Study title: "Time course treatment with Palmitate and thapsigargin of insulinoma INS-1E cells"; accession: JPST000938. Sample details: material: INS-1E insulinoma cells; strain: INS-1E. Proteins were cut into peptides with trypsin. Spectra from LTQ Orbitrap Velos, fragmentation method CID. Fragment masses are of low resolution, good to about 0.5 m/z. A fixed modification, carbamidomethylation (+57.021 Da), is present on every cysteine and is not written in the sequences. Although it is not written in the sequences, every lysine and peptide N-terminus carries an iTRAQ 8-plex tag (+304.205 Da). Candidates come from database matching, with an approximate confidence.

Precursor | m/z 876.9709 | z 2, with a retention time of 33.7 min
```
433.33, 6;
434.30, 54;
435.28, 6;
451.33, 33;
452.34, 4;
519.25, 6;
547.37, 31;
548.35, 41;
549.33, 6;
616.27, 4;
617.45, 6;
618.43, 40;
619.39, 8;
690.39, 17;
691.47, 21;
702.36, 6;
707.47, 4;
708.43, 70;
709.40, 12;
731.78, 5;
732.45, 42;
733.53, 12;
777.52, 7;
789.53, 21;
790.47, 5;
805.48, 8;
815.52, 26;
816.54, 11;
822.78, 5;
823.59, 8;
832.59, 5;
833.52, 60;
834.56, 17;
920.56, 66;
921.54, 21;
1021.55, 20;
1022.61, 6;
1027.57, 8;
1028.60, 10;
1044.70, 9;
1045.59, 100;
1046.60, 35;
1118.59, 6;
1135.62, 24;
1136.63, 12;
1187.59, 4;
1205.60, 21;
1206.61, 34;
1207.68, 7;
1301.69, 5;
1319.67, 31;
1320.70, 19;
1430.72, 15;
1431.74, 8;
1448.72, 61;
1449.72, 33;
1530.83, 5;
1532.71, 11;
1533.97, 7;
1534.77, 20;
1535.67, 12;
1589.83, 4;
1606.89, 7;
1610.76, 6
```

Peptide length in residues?
A total of 10 residues.

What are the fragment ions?
b7 (1045.59), y3 (708.43), y5 (920.56), b5 (833.52), b1 (434.30), b4 (732.45), y2 (548.35), b3 (618.43), b7 M+1 (1046.60), y8 (1206.61), y1 (451.33), y9 (1319.67), b2 (547.37), b5-H2O (815.52), y7 (1135.62), y3-NH3 (691.47), y5 M+1 (921.54), b8 (1205.60), y6 (1021.55), y9 M+1 (1320.70), b5 M+1 (834.56), y3-H2O (690.39), b4 M+1 (733.53), y7 M+1 (1136.63), y3 M+1 (709.40), b5-H2O M+1 (816.54), b7-NH3 (1028.60), y4-H2O or a5 (805.48), b3 M+1 (619.39), b7-H2O (1027.57), y4 (823.59), y8 M+1 (1207.68), y6 M+1 (1022.61), a2 (519.25), b1 M+1 (435.28), y1-H2O (433.33), y7-NH3 (1118.59), y2 M+1 (549.33), y9-H2O (1301.69), y1 M+1 (452.34), b8-H2O (1187.59)

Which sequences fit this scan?
ELANTPDCPK 99%

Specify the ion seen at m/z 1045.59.
The peak at m/z 1045.59 is the ion b7, which here means the first 7 residues (ELANTPD), charge 1+.

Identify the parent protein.
Phosphatidylinositol transfer protein beta isoform (Pitpnb, P53812, Rattus norvegicus), residues 180 to 189.

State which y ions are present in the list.
y1, y2, y3, y4, y5, y6, y7, y8 and y9.

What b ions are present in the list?
b1, b2, b3, b4, b5, b7 and b8.